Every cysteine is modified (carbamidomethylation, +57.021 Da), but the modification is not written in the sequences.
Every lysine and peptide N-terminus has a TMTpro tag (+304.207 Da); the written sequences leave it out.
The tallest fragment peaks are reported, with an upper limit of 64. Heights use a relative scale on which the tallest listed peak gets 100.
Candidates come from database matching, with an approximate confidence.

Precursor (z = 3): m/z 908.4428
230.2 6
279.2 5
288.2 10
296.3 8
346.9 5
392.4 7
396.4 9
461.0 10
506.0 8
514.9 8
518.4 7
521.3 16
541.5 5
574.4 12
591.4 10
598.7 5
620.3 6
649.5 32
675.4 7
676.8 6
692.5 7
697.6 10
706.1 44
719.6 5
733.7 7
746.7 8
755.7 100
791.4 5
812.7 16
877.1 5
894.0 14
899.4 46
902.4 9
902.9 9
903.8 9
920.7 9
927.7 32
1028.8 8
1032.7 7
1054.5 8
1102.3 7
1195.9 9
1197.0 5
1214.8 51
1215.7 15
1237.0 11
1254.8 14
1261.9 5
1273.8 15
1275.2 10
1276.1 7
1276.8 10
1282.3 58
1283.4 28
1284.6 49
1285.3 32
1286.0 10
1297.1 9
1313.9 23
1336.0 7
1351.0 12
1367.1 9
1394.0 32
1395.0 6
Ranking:
#1 SEQYDTADVPTYEEVTPYRR | 99%
Formula: C113[13C]7H180N28[15N]2O42
Calculated mass: 2722.3047 Da
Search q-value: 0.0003
Protein match: MAGUK p55 subfamily member 7 (Mpp7, Q8BVD5)
Location: 343-362
Organism: Mus musculus
Precursor neutral mass: 2722.307 Da
Residues whose order the peaks leave open: A7-D8, V9-E13, P17-R19
Peak assignments: y12^2+ (755.7) | b8 (1214.8) | y15^2+ (899.4) | y11^2+ or b10^2+ (706.1) | b3 (649.5) | b5 (927.7) | y10 or b9 (1313.9) | b4 (812.7) | b8 M+1 (1215.7) | y4-NH3 (574.4) | b19^2+ (1275.2) | y7^2+ (461.0) | y6^2+ (396.4) | y7 (920.7) | y4^2+ (296.3) | b6^2+ (514.9) | b6 (1028.8) | y12-H2O^2+ (746.7) | b1 (392.4) | y5 (692.5) | y18^2+ (1102.3) | y8-NH3 (1032.7) | y5^2+ (346.9)

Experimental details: The sample was sourced from Mus musculus. The sample: material: cerebellum; tmt mix: wild type and Fmr1 knockout. The digestion used trypsin. The measurements used Orbitrap Eclipse as the mass spectrometer and HCD for fragmentation. The fragment scans are low resolution (about ±0.5 m/z).